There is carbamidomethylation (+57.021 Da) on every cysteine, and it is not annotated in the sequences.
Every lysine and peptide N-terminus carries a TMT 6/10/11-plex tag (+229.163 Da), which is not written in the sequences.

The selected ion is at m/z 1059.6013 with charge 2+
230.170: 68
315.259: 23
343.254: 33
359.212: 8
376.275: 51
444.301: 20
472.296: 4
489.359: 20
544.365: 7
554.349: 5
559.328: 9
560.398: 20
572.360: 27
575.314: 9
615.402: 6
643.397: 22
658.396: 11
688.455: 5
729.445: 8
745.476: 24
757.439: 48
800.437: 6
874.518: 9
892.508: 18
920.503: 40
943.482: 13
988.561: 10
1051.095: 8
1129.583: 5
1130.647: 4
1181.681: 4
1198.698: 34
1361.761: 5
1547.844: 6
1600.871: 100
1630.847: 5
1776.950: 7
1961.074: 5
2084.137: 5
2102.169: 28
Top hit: ITQANYPLNEGQAIK - near certain, 99%
Precursor error: -0.3 ppm; Explained intensity: 70%; Order not fixed by the main ion series: P7-L8
Identified fragments: 376.275 [y1] | 489.359 [y2] | 560.398 [y3] | 688.455 [y4] | 745.476 [y5] | 874.518 [y6] | 988.561 [y7] | 1198.698 [y9] | 1361.761 [y10] | 343.254 [b1] | 444.301 [b2] | 572.360 [b3] | 643.397 [b4] | 757.439 [b5] | 920.503 [b6] | 1130.647 [b8] | 1181.681 [y9-NH3] | 554.349 [b3-H2O] | 315.259 [a1] | 544.365 [a3] | 615.402 [a4] | 729.445 [a5] | 892.508 [a6] | 1051.095 [precursor-NH3^2] | 230.170 [tag ion]

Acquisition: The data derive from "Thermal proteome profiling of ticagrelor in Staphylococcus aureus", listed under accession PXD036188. The sample was sourced from Staphylococcus aureus. Experimental condition: tmt mix: ticagrelor doses and temperatures (2D thermal proteome profiling). The protease here was trypsin. MS used: Q Exactive.